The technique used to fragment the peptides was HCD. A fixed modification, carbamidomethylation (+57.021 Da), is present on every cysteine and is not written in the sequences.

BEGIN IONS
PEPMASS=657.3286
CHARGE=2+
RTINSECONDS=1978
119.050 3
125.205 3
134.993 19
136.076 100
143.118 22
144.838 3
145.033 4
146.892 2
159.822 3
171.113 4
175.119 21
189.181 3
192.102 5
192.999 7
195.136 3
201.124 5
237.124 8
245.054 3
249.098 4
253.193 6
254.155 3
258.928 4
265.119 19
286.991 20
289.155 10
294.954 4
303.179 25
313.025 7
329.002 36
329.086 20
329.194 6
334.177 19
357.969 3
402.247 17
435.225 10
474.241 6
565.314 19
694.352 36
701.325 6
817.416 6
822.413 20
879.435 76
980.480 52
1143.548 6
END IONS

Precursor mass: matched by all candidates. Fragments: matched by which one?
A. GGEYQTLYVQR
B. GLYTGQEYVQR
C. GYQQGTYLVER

B. The counts of b and y ions that match are 4 for A, 12 for B and 1 for C.

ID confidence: 99%
Ions assigned: 175.119 is y1 +R, 303.179 is y2 +Q, 402.247 is y3 +V, 565.314 is y4 +Y, 694.352 is y5 +E, 822.413 is y6 +Q, 879.435 is y7 +G, 980.480 is y8 +T, 1143.548 is y9 +Y, 171.113 is b2 +GL, 334.177 is b3 +Y, 435.225 is b4 +T, 474.241 is b5-H2O, 143.118 is a2, 237.124 is YT-CO internal, 265.119 is YT internal, 136.076 is Imm-Y